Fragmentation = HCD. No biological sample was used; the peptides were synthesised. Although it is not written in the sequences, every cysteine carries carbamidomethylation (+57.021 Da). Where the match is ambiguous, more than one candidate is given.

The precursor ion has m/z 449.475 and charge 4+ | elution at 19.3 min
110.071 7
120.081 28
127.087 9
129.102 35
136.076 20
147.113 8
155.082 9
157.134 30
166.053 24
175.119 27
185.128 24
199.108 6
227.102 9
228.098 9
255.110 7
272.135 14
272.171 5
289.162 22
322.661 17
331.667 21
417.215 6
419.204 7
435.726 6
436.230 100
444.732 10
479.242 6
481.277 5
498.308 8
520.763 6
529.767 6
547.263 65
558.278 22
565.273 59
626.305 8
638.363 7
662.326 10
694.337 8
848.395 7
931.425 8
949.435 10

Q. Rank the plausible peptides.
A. LATKSHYSSTGPEFNR - 0.99

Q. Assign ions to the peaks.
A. 110.07 -> imm. H; 120.08 -> imm. F; 127.09 -> int GP-CO; 136.08 -> imm. Y; 155.08 -> int GP; 157.13 -> a_2; 175.12 -> y_1; 185.13 -> b_2; 199.11 -> int PE-CO; 227.10 -> int PE; 272.14 -> y_2-NH3; 289.16 -> y_2; 322.66 -> y_5-H2O^2; 331.67 -> y_5^2; 419.20 -> y_3-NH3; 435.73 -> b_8-H2O^2; 436.23 -> y_3; 444.73 -> b_8^2; 479.24 -> b_9-H2O^2; 529.77 -> b_10-H2O^2; 547.26 -> y_4-H2O; 558.28 -> b_11-H2O^2; 565.27 -> y_4; 638.36 -> b_6; 662.33 -> y_5

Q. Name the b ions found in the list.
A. b2, b6 and b8.

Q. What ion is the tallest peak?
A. That peak, m/z 436.230, is y_3: the last 3 residues (FNR), charge 1+.

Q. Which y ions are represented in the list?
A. y1, y2, y3, y4 and y5.